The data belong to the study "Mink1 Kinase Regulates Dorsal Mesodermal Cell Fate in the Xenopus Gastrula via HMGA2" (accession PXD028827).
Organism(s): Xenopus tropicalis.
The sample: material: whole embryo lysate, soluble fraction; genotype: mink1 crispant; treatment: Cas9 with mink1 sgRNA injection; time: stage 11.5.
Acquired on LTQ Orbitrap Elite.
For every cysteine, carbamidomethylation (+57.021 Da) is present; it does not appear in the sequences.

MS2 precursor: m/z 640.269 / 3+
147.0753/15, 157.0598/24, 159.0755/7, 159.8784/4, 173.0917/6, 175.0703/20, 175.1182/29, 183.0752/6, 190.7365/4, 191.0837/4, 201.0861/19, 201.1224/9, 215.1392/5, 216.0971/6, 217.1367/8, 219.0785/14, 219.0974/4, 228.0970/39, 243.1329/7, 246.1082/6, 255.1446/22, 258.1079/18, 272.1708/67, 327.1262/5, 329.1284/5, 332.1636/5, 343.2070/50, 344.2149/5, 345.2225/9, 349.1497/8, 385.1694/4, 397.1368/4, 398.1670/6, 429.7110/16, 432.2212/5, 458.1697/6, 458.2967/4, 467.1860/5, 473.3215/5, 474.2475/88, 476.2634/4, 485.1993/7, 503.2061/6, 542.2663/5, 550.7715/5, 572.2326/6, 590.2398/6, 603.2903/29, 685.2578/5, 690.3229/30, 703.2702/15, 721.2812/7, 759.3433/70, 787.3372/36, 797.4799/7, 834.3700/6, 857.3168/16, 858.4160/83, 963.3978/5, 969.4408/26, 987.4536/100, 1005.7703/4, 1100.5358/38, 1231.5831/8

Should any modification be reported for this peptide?
Yes. On the peptide: phosphorylation on S12.

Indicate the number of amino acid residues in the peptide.
18 amino acid residues.

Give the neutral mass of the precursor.
Neutral mass: 1917.785 Da; formula: (m/z − 1.00728) × 3.

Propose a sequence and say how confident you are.
  SSAEGASMIEVS[Phospho]SEMAPR - 98%

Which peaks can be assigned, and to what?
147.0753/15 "a2", 157.0598/24 "b2-H2O", 159.0755/7 "internal SA", 159.8784/4 "none", 173.0917/6 "internal AE-CO", 175.0703/20 "b2", 175.1182/29 "y1", 183.0752/6 "internal AE-H2O", 190.7365/4 "none", 191.0837/4 "internal SM-CO", 201.0861/19 "internal AE", 201.1224/9 "none", 215.1392/5 "internal IE-CO", 216.0971/6 "internal GAS", 217.1367/8 "none", 219.0785/14 "internal SM", 219.0974/4 "none", 228.0970/39 "b3-H2O", 243.1329/7 "internal IE", 246.1082/6 "b3", 255.1446/22 "y2-NH3", 258.1079/18 "internal AEG", 272.1708/67 "y2", 327.1262/5 "none", 329.1284/5 "none", 332.1636/5 "internal SMI", 343.2070/50 "y3", 344.2149/5 "y3 isotope", 345.2225/9 "none", 349.1497/8 "none", 385.1694/4 "none", 397.1368/4 "none", 398.1670/6 "none", 429.7110/16 "y8-H3PO4²⁺", 432.2212/5 "none", 458.1697/6 "none", 458.2967/4 "none", 467.1860/5 "none", 473.3215/5 "none", 474.2475/88 "y4", 476.2634/4 "none", 485.1993/7 "b6-H2O", 503.2061/6 "b6", 542.2663/5 "none", 550.7715/5 "y10-H3PO4²⁺", 572.2326/6 "b7-H2O", 590.2398/6 "b7", 603.2903/29 "y5", 685.2578/5 "none", 690.3229/30 "y6", 703.2702/15 "b8-H2O", 721.2812/7 "b8", 759.3433/70 "y7-H3PO4", 787.3372/36 "none", 797.4799/7 "none", 834.3700/6 "b9", 857.3168/16 "y7", 858.4160/83 "y8-H3PO4", 963.3978/5 "b10", 969.4408/26 "none", 987.4536/100 "y9-H3PO4", 1005.7703/4 "none", 1100.5358/38 "y10-H3PO4", 1231.5831/8 "y11-H3PO4"